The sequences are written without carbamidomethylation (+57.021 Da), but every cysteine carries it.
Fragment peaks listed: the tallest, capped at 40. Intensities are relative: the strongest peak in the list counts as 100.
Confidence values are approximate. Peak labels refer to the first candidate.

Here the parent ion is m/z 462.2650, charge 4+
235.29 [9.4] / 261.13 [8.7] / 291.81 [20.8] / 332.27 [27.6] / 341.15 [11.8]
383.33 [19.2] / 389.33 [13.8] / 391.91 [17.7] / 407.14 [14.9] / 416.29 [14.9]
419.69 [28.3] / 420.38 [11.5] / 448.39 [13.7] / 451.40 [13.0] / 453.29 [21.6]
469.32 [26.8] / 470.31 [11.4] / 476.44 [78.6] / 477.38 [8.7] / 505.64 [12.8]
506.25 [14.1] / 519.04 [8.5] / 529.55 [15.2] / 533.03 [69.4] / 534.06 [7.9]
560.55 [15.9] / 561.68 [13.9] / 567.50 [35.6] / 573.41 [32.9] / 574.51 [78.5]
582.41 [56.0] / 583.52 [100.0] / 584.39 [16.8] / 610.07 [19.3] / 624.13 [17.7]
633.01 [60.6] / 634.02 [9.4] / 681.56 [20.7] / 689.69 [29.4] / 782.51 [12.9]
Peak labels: y3 (261.13), y4 (332.27), y5 (469.32), y5++ (235.29), y6 (582.41), y6++ (291.81), y7 (681.56), y8 (782.51), y8++ (391.91), y9++ (448.39), y12++ (610.07), b9++ (476.44), b10++ (533.03), b11++ (583.52), b12++ (633.01), b13++ (689.69), b11-H2O++ (574.51), b17+++ or y17+++ (567.50), y5 isotope (470.31)
Top candidate: M(ox)GRPAVE(-h2o)VILTVLHAGGK - 0.75; MGRP(ox)AVE(-h2o)VILTVLHAGGK - 0.05
Same sequence; the site is what is uncertain.
Measured neutral mass: 1845.031 Da

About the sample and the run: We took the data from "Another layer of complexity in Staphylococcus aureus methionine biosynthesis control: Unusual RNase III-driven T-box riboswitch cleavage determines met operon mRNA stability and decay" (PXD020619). This one is from Staphylococcus aureus subsp. aureus str. Newman. Sample details: strain: Newman; material: cells; medium: chemically defined medium without methionine; treatment: methionine addition after methionine deprivation; dose: 10 mM methionine; time: 60 min after methionine addition; method: Orbitrap Elite, label-free. Proteins were subjected to digestion with trypsin. The data were collected using CID fragmentation. Fragment tolerance: 0.5 m/z.